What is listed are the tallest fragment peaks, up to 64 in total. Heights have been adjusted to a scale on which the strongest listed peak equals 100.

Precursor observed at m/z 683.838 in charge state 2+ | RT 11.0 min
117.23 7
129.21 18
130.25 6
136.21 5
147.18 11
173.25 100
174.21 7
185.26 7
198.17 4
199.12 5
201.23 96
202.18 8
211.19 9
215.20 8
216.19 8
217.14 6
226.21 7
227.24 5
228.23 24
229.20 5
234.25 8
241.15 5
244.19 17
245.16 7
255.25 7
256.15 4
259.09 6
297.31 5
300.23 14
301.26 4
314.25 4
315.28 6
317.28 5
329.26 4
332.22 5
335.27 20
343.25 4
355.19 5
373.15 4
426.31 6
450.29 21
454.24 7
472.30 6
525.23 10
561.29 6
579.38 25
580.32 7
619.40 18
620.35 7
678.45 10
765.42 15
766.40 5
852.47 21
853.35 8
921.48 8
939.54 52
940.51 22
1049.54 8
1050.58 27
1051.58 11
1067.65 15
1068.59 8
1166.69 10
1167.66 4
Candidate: SLVQSSSVEDTSK [99%]
Modified residues: none
Bonds covered: 11 of 12
Protein match: Uncharacterized protein LOC551566 (LOC551566, A0A7M7L9E6)
Taxon: Apis mellifera
Order taken from the database: S1-L2
Fragment matches: 173.25 -> a2 | 201.23 -> b2 | 939.54 -> y9 | 1050.58 -> y10-17 | 579.38 -> y5 | 940.51 -> y9 13C | 450.29 -> y4 | 852.47 -> y8 | 335.27 -> y3 | 129.21 -> y1-18 | 765.42 -> y7 | 1067.65 -> y10 | 300.23 -> b3 | 147.18 -> y1 | 1051.58 -> y10-17 13C | 678.45 -> y6 | 1166.69 -> y11 | 921.48 -> y9-18 | 1049.54 -> y10-18 | 234.25 -> y2 | 1068.59 -> y10 13C | 853.35 -> y8 13C | 580.32 -> y5 13C | 561.29 -> y5-18 | 766.40 -> y7 13C | 317.28 -> y3-18 | 1167.66 -> y11 13C

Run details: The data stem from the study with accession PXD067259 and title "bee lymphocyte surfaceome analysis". Sample source (organism): Apis mellifera. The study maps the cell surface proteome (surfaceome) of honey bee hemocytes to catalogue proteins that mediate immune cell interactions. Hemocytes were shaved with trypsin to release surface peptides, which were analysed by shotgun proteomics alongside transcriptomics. Recorded for this sample: material: hemocytes; extract: cell-surface tryptic shaving peptides. Protein cleavage by trypsin. For these measurements the instrument was Orbitrap Exploris 240 and fragmentation was done by HCD. MS2 resolution: low (0.5 m/z tolerance).